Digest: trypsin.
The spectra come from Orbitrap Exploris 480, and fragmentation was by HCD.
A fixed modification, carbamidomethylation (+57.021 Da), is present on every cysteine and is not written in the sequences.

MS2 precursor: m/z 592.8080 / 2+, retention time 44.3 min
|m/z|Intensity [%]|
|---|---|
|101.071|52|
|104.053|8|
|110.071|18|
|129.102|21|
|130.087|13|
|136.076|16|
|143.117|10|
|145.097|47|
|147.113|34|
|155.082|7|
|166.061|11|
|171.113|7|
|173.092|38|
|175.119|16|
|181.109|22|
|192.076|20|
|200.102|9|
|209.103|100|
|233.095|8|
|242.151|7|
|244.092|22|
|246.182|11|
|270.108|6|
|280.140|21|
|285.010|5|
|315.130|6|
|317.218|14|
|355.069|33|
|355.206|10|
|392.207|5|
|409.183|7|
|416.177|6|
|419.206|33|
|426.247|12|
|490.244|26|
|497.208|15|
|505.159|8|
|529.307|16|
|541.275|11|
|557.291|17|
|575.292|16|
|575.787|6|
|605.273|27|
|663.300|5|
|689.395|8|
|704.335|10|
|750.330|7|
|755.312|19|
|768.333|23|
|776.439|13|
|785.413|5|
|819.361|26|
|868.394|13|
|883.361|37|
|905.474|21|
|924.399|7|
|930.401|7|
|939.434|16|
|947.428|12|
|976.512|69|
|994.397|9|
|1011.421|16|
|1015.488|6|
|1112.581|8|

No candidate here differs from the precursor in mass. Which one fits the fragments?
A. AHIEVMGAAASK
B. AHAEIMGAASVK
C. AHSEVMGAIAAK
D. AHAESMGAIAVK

D, namely AHAESMGAIAVK. Matched ions (b and y): 4 for A, 10 for B, 4 for C and 14 for D.

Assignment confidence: secure, 99%
Interpreted peaks:
mz,ion
104.053,imm M
110.071,imm H
129.102,y1-H2O+
130.087,y1-NH3+
147.113,y1+
181.109,a2+
209.103,b2+
242.151,int(GAI)
246.182,y2+
280.140,b3+
317.218,y3+
409.183,b4+
557.291,y11++
689.395,y7+
755.312,b8+
776.439,y8+
868.394,b9+
905.474,y9+
939.434,b10+
976.512,y10+
Looks chimeric with: TAQDYDAPM[+15.9949]R (2+, m/z 592.26): b2+ 173.092, y1+ 175.119, b4+ 416.177, y3+ 419.206, y4+ 490.244, y5+ 605.273, y6+ 768.333, y7+ 883.361, y8+ 1011.421